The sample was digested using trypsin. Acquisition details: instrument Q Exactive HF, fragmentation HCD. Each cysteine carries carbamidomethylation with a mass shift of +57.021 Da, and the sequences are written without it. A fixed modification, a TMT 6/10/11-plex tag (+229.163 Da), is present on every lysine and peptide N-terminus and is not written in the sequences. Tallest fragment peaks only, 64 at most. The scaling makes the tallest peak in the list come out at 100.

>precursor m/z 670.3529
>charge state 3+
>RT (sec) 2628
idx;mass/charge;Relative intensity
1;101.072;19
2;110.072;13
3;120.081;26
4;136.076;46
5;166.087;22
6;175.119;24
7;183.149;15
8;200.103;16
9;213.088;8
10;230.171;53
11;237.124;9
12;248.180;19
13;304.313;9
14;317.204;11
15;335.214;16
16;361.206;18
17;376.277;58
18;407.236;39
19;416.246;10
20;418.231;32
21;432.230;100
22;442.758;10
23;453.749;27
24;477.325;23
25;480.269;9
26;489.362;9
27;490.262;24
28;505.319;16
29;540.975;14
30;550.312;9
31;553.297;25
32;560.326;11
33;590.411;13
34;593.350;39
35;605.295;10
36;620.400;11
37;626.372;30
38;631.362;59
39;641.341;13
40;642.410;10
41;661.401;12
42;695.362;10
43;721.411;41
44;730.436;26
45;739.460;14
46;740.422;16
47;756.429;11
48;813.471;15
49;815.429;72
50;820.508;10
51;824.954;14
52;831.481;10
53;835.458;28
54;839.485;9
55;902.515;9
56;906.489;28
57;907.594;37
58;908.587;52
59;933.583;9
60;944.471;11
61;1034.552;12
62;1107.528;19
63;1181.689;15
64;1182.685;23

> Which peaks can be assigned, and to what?
immonium Y: 136.076
y1: 175.119
whole tag: 230.171
y4-NH3^2: 237.124
y4: 490.262
b4: 560.326
y5: 605.295
b5: 631.362
b6: 730.436
b7-H2O: 813.471
y7: 815.429
b7: 831.481
b8: 902.515
y8: 944.471
y9: 1107.528

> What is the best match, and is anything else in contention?
#1 AATSAVTAYEPLDSLDR: high, 99%